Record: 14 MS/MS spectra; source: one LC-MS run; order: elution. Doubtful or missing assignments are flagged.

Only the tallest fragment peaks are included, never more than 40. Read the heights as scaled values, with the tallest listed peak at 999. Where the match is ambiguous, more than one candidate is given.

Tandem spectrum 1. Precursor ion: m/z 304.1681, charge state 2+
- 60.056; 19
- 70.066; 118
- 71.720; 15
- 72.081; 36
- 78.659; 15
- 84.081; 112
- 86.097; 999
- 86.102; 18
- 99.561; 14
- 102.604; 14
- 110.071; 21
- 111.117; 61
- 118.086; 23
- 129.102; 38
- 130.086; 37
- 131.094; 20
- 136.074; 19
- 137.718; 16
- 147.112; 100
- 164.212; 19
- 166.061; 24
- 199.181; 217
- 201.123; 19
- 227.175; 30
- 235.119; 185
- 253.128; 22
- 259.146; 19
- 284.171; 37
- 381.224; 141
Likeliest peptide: unknown

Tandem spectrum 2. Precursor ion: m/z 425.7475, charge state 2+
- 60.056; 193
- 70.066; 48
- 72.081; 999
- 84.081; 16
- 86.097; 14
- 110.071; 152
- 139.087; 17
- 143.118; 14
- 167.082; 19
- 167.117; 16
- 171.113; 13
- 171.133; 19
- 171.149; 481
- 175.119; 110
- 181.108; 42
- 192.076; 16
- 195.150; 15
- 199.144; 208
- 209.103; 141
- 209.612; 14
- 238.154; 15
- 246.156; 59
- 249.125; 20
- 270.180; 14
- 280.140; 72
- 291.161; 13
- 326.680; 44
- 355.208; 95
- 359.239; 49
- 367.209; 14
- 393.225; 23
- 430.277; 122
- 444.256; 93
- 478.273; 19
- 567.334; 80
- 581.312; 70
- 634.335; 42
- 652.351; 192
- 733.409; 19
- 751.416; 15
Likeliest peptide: VVRSYAR - long shot, 30%
Peak annotations: 72.081 is immonium V, 171.149 is a2, 199.144 is b2, 652.351 is y5, 175.119 is y1, 246.156 is y2, 326.680 is y5(2+), 634.335 is y5-H2O, 733.409 is y6-H2O, 751.416 is y6, 367.209 is y6-H2O(2+)

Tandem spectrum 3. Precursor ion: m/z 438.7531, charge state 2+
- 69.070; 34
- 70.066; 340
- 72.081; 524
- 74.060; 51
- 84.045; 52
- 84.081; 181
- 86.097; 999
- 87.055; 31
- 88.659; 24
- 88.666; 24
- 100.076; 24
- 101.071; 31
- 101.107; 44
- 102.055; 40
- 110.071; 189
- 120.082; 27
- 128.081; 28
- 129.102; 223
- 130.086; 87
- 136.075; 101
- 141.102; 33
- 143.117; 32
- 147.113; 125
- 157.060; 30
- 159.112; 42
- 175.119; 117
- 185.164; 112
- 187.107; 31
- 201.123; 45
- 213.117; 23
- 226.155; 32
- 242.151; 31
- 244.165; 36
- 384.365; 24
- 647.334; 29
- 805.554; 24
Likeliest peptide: unassigned

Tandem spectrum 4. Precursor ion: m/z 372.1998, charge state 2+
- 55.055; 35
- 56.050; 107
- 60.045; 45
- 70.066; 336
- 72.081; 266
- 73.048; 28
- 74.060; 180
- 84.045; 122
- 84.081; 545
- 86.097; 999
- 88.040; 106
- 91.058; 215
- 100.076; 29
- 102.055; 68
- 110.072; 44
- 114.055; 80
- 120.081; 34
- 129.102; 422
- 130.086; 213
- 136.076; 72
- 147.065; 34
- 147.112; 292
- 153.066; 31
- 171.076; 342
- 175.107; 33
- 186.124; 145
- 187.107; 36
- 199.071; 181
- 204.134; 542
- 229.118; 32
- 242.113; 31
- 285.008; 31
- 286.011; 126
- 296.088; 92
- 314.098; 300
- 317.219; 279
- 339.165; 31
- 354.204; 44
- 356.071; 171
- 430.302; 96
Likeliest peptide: (-17.03)-QSDLGLK - toss-up, 40%; alternatively (-17.03)-QSDLLGK - long shot, 10%
These differ by one swap of neighbours.
Peak annotations (top candidate): 86.097 is immonium L/I, 84.081 is immonium K-NH3, 129.102 is y1-H2O, 171.076 is a2, 314.098 is b3, 147.112 is y1, 317.219 is y3, 130.086 is y1-NH3, 199.071 is b2, 84.045 is a1, 88.040 is immonium D, 430.302 is y4, 296.088 is b3-H2O, 60.045 is immonium S, 229.118 is DL internal

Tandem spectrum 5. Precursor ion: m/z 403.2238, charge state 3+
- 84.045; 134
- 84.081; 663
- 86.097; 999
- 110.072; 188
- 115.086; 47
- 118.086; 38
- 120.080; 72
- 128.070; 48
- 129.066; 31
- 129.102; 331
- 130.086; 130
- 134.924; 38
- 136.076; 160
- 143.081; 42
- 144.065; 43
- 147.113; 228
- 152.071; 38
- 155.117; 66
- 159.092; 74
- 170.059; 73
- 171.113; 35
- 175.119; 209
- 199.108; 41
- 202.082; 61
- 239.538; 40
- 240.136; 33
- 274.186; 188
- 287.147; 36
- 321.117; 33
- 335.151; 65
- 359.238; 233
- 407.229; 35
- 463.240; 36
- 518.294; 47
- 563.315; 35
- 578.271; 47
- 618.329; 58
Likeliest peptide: unknown

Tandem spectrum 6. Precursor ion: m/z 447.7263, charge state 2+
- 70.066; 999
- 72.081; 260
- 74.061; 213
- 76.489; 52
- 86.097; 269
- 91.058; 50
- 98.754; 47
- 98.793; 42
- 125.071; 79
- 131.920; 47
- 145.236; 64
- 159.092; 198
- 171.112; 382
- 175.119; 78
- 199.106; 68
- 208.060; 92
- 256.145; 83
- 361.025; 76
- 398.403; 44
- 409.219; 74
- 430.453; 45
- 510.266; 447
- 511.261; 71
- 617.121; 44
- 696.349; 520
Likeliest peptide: TPWTFSR - likely, 70%
Peak annotations: 70.066 is immonium P, 696.349 is y5, 510.266 is y4, 171.112 is a2, 74.061 is a1, 159.092 is immonium W, 175.119 is y1, 409.219 is y3, 199.106 is b2

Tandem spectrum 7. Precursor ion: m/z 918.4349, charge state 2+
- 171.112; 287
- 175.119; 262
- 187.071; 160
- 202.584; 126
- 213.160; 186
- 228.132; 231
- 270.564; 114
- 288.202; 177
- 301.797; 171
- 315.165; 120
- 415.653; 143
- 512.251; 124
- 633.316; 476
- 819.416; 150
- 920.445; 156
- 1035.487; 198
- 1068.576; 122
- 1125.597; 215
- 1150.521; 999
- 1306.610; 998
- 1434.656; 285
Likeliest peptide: VAGSSGAGVDDTSVSEEIR - near certain, 99%
Mods: none; Theoretical neutral mass: 1834.8545 Da; Precursor mass error: +0.4 ppm; Protein match: Ovalbumin (LOC100231622, A0A674GN47)
Peak annotations: 1150.521 is y10, 1306.610 is y12, 633.316 is y5, 171.112 is b2, 1434.656 is y14, 175.119 is y1, 228.132 is b3, 1035.487 is y9, 288.202 is y2, 819.416 is y7, 512.251 is b7-H2O, 315.165 is b4

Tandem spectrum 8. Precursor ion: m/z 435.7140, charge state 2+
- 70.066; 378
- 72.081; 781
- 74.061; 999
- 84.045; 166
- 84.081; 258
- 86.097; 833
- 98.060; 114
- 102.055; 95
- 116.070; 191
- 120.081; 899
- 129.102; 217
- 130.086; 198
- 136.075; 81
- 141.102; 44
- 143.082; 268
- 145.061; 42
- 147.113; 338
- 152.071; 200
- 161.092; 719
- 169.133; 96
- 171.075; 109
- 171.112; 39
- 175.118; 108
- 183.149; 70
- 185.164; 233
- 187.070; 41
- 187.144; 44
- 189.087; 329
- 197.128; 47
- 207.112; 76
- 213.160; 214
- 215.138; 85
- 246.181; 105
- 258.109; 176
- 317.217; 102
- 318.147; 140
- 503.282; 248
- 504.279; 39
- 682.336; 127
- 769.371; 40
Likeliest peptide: TSESYVGK - toss-up, 50%
Peak annotations: 74.061 is a1, 72.081 is immonium V, 161.092 is a2, 147.113 is y1, 189.087 is b2, 84.081 is immonium K-NH3, 129.102 is y1-H2O, 130.086 is y1-NH3, 84.045 is immonium E-H2O, 682.336 is y6, 171.075 is b2-H2O, 102.055 is immonium E, 136.075 is immonium Y, 769.371 is y7

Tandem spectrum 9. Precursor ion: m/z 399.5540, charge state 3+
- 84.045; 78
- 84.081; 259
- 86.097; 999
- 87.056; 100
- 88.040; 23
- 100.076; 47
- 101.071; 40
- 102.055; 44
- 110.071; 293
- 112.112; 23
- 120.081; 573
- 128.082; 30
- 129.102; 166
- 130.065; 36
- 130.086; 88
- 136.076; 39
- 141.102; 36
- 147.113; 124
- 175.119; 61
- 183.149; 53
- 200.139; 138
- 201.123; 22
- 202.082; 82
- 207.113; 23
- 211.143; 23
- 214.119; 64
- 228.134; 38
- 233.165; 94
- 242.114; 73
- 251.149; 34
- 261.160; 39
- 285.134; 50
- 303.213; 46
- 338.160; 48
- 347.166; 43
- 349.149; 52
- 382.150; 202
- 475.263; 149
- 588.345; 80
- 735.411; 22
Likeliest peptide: LFSNFLGDRK - very likely, 90%
Mods: none; Theoretical neutral mass: 1195.6350 Da; Precursor mass error: +4.3 ppm; Protein match: Glutathione S-transferase (LOC115490595, A0A674HNZ9)
Peak annotations: 86.097 is immonium L/I, 120.081 is immonium F, 84.081 is immonium K-NH3, 129.102 is y1-H2O, 475.263 is y4, 147.113 is y1, 87.056 is immonium N, 233.165 is a2, 130.086 is y1-NH3, 202.082 is SN internal, 588.345 is y5, 349.149 is FSN internal, 303.213 is y2, 261.160 is b2, 88.040 is immonium D, 735.411 is y6

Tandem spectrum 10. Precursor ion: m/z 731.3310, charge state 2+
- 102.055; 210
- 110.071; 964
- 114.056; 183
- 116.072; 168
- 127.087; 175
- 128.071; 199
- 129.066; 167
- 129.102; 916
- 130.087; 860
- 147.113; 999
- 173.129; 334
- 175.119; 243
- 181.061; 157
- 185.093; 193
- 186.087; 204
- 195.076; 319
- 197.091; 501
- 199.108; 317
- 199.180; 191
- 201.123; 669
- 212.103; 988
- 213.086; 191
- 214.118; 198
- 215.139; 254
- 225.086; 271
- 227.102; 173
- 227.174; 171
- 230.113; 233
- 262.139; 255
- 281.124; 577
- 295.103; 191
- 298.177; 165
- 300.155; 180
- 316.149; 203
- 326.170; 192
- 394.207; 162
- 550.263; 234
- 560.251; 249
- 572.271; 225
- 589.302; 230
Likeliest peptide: unknown

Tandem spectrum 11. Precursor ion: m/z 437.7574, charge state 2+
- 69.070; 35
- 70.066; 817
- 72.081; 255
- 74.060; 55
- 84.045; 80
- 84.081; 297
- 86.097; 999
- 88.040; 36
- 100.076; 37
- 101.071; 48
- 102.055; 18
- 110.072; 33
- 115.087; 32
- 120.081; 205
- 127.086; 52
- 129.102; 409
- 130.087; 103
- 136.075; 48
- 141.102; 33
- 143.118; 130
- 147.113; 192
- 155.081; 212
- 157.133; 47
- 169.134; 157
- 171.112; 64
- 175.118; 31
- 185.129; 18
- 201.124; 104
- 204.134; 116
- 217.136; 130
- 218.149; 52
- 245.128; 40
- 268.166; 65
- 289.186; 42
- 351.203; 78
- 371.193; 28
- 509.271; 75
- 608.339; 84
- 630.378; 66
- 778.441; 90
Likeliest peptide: no reliable match

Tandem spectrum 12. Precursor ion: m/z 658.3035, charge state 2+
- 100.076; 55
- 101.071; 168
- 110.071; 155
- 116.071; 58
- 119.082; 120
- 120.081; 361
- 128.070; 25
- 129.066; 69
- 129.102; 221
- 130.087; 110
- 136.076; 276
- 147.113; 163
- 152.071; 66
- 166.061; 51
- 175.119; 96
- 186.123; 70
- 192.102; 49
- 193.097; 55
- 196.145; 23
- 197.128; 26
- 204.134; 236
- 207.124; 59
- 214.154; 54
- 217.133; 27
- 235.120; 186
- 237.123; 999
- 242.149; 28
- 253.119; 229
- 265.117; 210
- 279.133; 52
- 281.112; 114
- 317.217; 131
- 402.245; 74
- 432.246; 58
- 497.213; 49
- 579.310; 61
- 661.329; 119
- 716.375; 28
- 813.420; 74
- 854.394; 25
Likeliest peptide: no confident match

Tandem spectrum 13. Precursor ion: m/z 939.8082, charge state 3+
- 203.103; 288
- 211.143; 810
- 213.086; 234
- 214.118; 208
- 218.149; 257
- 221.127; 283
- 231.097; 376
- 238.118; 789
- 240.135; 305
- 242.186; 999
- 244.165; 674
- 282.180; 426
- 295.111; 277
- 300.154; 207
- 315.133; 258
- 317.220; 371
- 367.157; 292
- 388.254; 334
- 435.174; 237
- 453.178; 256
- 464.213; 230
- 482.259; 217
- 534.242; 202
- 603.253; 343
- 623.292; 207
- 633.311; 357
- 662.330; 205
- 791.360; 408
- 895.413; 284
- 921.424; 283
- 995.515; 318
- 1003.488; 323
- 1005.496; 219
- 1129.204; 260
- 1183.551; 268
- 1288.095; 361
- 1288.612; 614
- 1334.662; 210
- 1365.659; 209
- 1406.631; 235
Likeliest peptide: no peptide assigned

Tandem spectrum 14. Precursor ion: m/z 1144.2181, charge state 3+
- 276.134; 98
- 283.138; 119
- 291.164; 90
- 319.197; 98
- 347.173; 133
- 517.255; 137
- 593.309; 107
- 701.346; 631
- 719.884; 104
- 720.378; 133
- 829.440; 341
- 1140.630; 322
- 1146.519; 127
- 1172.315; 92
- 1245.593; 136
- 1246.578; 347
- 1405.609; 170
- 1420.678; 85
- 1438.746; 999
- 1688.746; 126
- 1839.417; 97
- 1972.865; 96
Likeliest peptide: no peptide assigned

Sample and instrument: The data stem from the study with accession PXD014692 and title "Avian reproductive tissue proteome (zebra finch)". The biological material was derived from Taeniopygia guttata. Sample details: run type: fraction series; extract: RIPA buffer protein extract, SDS-PAGE in-gel tryptic digest. Protease used: trypsin. Fragment spectra were generated by HCD and measured on Q Exactive.